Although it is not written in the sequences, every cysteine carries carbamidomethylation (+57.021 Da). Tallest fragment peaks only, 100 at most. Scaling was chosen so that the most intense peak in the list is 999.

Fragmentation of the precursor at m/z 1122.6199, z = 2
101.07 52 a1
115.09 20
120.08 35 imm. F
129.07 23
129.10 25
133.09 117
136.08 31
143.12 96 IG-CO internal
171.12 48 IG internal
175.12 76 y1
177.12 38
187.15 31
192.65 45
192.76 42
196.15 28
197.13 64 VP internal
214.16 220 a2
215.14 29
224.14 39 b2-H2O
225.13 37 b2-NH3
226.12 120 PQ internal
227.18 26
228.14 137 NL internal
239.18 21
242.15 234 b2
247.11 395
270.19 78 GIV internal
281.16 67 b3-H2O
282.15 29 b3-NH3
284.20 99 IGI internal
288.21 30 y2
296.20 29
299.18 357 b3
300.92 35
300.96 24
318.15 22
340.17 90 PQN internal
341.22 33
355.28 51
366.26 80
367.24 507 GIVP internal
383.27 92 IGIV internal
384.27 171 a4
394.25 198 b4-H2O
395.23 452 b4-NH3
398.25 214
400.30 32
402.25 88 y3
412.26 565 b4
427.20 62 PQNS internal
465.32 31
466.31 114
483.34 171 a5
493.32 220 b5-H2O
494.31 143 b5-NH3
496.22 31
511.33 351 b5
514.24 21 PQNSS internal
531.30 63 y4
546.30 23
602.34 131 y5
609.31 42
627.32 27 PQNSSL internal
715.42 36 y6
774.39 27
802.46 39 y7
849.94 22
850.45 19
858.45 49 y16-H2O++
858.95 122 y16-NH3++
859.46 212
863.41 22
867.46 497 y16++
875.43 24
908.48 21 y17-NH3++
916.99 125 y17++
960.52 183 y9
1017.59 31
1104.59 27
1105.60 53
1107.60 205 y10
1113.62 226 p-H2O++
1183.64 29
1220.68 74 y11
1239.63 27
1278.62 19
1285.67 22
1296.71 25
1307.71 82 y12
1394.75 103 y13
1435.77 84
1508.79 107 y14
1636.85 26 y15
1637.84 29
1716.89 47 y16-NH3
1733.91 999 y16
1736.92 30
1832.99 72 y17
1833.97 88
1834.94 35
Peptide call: QIGIVPQNSSLFTGSIAENLR
Conf.: 0.99
Could also be: none
Elemental formula: C98H162N28O32
Calculated mass: 2243.1910 Da
Matched intensity: 77%
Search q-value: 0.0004
Source protein: ATP-binding protein (CKN69_07080, A0A7Z8G498)
Location: 413-433
Species: Carnobacterium divergens
Observed mass: 2243.225 Da

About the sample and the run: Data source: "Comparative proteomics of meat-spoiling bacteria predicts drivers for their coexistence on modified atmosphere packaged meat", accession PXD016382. Sample conditions: material: bacterial cells; medium: meat simulation medium; time: exponential growth phase. Peptides were generated by digestion with trypsin. Precursors were fragmented using HCD; instrument: Q Exactive HF-X.